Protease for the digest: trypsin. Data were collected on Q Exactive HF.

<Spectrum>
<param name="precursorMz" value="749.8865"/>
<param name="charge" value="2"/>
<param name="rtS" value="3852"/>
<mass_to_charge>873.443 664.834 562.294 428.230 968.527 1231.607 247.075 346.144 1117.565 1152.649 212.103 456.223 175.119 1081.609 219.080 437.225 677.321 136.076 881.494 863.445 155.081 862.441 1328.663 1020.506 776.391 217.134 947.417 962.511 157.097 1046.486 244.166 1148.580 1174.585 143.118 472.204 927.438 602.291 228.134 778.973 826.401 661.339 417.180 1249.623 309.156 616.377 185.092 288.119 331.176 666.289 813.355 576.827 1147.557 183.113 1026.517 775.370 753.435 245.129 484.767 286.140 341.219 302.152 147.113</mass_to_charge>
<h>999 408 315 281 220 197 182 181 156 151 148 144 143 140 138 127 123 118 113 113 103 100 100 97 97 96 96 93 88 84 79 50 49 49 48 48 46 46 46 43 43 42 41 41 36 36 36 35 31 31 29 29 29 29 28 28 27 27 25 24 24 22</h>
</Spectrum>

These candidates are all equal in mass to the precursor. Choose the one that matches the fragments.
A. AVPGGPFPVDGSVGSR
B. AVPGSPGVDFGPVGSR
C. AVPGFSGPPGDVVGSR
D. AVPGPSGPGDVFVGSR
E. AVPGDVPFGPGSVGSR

A, which is AVPGGPFPVDGSVGSR. Matching b and y ions: 12 for A, 5 for B, 5 for C, 5 for D and 7 for E.

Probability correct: 0.99
Peak labels: 143.118 a(2), 155.081 PG internal, 157.097 VG internal, 175.119 y(1), 212.103 PGG internal, 217.134 PF-CO internal, 245.129 PF internal, 302.152 GPF internal, 309.156 PGGP internal, 437.225 y(9)²⁺, 456.223 PGGPF internal, 562.294 y(6), 664.834 y(14)²⁺, 677.321 y(7), 776.391 y(8), 873.443 y(9), 1020.506 y(10), 1117.565 y(11), 1174.585 y(12), 1231.607 y(13), 1328.663 y(14)